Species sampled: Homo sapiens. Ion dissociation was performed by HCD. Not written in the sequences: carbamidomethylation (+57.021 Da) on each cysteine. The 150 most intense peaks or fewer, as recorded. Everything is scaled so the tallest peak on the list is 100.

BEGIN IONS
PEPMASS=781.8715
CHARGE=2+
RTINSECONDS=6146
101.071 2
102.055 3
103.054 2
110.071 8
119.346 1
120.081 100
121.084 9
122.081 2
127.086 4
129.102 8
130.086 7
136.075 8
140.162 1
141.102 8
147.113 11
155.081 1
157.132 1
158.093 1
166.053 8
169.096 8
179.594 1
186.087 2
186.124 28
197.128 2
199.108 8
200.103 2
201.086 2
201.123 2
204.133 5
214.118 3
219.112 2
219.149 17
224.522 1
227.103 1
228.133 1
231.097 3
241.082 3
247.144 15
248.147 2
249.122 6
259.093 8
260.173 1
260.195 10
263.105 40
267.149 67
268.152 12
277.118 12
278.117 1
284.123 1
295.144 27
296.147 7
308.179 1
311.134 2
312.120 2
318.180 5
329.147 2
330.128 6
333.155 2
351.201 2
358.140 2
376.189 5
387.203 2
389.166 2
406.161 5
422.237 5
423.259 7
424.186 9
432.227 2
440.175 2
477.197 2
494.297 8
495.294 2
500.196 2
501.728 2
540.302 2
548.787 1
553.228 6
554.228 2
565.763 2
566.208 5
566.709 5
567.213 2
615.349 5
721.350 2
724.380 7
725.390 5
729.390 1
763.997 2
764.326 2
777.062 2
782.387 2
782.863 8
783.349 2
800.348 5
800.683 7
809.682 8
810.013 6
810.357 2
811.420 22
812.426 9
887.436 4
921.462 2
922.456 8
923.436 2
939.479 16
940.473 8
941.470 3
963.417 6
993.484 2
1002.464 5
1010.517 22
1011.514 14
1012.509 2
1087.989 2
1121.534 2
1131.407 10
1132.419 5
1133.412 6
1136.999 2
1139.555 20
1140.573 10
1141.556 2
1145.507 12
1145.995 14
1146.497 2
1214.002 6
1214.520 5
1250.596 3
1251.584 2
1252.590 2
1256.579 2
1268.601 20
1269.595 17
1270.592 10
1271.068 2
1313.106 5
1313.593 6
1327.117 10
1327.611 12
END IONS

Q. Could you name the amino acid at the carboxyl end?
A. Residue: lysine (K).

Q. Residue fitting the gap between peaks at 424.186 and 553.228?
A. The peaks are 129.042 apart, matching glutamate (E) with residue mass 129.043.

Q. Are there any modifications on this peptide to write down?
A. No modification to report.

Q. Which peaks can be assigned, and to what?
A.
101.071: Imm-Q
102.055: Imm-E
120.081: Imm-F
121.084: Imm-F 13C
129.102: y1-H2O
130.086: y1-NH3
136.075: Imm-Y
147.113: y1
200.103: AQ internal
201.086: EA internal
231.097: TE internal
241.082: EE-H2O internal
249.122: FE-CO internal
259.093: EE internal
260.195: y2
267.149: a2
268.152: a2 13C
277.118: FE internal
295.144: b2
296.147: b2 13C
311.134: EAQ-H2O internal
312.120: EEA-H2O internal
329.147: EAQ internal
330.128: EEA internal
389.166: STEA internal
406.161: FEE internal
423.259: y3
424.186: b3
477.197: FEEA internal
494.297: y4
553.228: b4
554.228: b4 13C
724.380: y6
725.390: y6 13C
811.420: y7
812.426: y7 13C
921.462: y8-H2O
922.456: y8-NH3
939.479: y8
993.484: y9-NH3
1010.517: y9
1011.514: y9 13C
1012.509: y9 13C2
1121.534: y10-H2O
1139.555: y10
1250.596: y11-H2O
1251.584: y11-NH3
1252.590: y11-NH3 13C
1268.601: y11
1269.595: y11 13C
1270.592: y11 13C2

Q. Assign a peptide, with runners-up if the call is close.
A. FFEEAQSTEAYLK (99%)

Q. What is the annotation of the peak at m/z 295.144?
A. mz=295.144; ion=b2; description=the first 2 residues (FF), charge 1+